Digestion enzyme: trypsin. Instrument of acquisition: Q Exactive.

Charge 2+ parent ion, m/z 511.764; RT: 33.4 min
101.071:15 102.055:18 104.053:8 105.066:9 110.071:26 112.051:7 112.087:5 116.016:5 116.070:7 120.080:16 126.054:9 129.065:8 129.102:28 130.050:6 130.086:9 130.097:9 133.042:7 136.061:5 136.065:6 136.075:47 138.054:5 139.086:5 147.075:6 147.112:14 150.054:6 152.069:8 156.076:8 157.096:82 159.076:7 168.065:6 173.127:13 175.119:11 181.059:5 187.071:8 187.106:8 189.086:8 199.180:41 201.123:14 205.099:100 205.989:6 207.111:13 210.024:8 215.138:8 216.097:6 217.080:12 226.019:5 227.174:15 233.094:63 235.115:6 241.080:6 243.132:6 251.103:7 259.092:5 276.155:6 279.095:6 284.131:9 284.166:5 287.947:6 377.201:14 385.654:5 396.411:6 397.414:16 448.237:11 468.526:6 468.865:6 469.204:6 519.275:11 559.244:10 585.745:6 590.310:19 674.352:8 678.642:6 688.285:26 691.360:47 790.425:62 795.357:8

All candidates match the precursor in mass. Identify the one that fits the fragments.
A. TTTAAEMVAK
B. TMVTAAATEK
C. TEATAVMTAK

Best fit: B
b and y ions with a match: 1 for A, 9 for B and 1 for C.

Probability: 99%
Peak annotations:
102.055: immonium E
104.053: immonium M
129.102: y1-H2O
130.086: y1-NH3
147.112: y1
205.099: a2
233.094: b2
276.155: y2
377.201: y3
448.237: y4
519.275: y5
590.310: y6
691.360: y7
790.425: y8